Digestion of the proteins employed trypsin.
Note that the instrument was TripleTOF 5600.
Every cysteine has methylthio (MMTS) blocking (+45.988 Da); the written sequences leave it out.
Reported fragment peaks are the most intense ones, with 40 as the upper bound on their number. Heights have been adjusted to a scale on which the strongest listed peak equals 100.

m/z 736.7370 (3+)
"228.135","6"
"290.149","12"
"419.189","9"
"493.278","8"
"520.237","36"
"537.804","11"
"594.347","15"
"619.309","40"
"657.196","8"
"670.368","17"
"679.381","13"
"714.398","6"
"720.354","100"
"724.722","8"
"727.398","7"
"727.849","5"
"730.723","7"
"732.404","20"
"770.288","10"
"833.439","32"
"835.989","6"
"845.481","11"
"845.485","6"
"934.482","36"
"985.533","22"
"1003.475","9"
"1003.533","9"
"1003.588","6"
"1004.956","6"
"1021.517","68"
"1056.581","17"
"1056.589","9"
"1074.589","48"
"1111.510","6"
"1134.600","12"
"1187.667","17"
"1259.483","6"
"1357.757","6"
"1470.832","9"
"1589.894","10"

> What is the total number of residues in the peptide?
Length: 20 residues.

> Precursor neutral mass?
Mass (neutral) 2207.189 Da, computed as (m/z − 1.00728) × 3.

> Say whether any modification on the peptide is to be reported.
No.

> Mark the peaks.
mz,ion
290.15,y2 +DR
419.19,y3 +E
520.24,y4 +T
619.31,y5 +V
720.35,y6 +T
833.44,y7 +I
934.48,y8 +T
1021.52,y9 +S
1134.60,y10 +I
732.40,b6
845.49,b7 +L
1074.59,b10 +GTA
537.80,b10++
1187.67,b11 +I
594.35,b11++
1589.89,b15
714.40,b6-H2O
985.53,b9-H2O
493.28,b9-H2O++
1056.58,b10-H2O
1357.76,b13-H2O
679.38,b13-H2O++
1470.83,b14-H2O
835.99,b16-H2O++
730.72,precursor-H2O+++
228.14,internal-VQ

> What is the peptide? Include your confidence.
KYNVQVLGTAISTITVTEDR, probability 99%

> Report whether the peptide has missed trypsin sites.
Missed after K1; count 1.

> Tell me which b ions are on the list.
b6, b7, b10, b11 and b15.